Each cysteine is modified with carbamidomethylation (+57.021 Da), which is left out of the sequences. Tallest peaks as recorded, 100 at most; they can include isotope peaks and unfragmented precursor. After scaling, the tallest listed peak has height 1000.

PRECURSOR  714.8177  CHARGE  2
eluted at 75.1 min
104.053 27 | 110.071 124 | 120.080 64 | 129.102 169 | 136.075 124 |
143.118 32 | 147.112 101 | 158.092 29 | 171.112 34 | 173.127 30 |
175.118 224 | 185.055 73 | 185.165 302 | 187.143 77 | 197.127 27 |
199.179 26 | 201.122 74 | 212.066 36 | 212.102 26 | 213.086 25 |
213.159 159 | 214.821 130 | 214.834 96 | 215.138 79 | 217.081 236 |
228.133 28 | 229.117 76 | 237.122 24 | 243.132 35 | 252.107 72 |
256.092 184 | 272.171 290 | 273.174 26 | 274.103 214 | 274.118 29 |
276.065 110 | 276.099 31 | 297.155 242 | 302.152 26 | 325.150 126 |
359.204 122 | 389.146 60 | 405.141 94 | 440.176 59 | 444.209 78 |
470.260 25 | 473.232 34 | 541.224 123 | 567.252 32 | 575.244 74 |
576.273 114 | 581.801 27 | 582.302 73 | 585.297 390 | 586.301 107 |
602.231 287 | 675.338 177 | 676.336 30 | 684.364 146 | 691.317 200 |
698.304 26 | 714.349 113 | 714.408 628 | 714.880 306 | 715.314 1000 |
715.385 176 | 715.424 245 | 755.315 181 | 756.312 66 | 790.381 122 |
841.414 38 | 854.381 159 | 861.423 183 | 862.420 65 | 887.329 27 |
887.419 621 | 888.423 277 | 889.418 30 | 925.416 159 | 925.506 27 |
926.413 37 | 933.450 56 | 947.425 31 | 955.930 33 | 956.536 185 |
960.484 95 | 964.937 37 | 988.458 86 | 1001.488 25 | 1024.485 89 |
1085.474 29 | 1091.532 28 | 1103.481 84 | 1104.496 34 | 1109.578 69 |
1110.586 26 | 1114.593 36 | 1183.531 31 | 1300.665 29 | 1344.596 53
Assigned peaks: 175.118: y1, 567.252: y5, 755.315: y7, 854.381: y8, 925.416: y9, 1024.485: y10, 274.103: b3, 405.141: b4, 575.244: b6, 158.092: y1-NH3, 691.317: y7-CH4SO, 790.381: y8-CH4SO, 861.423: y9-CH4SO, 960.484: y10-CH4SO, 1091.532: y11-CH4SO, 185.055: b2-H2O, 256.092: b3-H2O, 1103.481: b12-CH4SO, 104.053: imm(M), 756.312: y7 13C, 862.420: y9-CH4SO 13C, 926.413: y9 13C
Suggested sequence: DSAMVAVGMGM(+15.99)TSR
Conf.: 98%
Elemental formula: C55H97N17O21S3; Calculated monoisotopic mass: 1427.6207 Da; Share of listed intensity explained: 21%; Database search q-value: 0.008; Observed mass: 1427.621 Da; Residues the ladder does not order: D1-A3, G8-M9, G10-S13

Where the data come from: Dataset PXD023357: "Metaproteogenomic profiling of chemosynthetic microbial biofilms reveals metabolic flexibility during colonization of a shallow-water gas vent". Sample details: organism: microbial mat metagenome (Epsilon- and Gammaproteobacteria); material: filamentous microbial biofilm; setting: shallow-water marine gas vent, about 3 m depth; extract: total protein, Laemmli buffer and urea, in-gel trypsin digest; method: label-free nanoLC-MS/MS, C18, Q Exactive HF, data-dependent acquisition. Peptides were produced with trypsin as the protease.